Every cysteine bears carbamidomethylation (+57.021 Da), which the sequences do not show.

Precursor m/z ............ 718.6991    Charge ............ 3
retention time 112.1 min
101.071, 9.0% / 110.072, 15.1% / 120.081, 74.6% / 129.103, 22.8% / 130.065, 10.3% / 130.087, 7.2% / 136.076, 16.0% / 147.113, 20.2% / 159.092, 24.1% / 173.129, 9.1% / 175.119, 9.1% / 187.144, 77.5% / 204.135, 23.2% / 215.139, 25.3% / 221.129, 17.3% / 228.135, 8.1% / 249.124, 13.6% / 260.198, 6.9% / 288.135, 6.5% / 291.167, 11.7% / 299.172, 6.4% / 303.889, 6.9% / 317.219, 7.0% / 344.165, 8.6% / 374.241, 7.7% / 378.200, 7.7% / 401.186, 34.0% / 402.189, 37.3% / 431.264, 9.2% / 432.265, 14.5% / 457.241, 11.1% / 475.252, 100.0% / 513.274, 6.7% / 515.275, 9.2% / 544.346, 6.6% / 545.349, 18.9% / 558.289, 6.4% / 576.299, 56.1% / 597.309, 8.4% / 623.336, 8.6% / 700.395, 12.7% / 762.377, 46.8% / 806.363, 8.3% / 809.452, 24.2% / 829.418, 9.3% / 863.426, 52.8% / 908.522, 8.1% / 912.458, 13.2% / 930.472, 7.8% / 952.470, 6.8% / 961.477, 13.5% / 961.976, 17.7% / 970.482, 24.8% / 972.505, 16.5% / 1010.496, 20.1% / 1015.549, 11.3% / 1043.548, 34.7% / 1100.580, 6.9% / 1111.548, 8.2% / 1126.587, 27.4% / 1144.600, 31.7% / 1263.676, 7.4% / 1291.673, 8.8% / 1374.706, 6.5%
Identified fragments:
- 147.113: y1
- 204.135: y2
- 291.167: y3
- 378.200: y4
- 475.252: y5
- 576.299: y6
- 762.377: y7
- 863.426: y8
- 1010.496: y9
- 1111.548: y10
- 970.482: y19^2
- 215.139: b2
- 972.505: b10
- 1043.548: b11
- 1144.600: b12
- 1291.673: b13
- 129.103: y1-H2O
- 130.087: y1-NH3
- 457.241: y5-H2O
- 558.289: y6-H2O
- 961.477: y19-H2O^2
- 961.976: y19-NH3^2
- 513.274: b11-H2O^2
- 1126.587: b12-H2O
- 1374.706: b14-H2O
- 187.144: a2
- 1015.549: a11
- 1263.676: a13
- 221.129: int(TF-CO)
- 249.124: int(TF)
- 288.135: int(TW)
- 120.081: F immonium
- 159.092: W immonium
Candidate sequences:
1) TLTGLRDASGATFTWTPSSGK (prob. 99%)
Elemental formula: C94H148N26O32
Theoretical neutral mass: 2153.0753 Da
Precursor mass error: +0.1 ppm
Matched intensity: 70%
Cleavages seen: 12 of 20

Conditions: Sample species: Homo sapiens. Sample conditions: material: stimulated saliva; extract: LysC and trypsin digest; method: nano-LC C18 reversed phase, Q Exactive HF, top12 DDA HCD. Precursor fragmentation: HCD.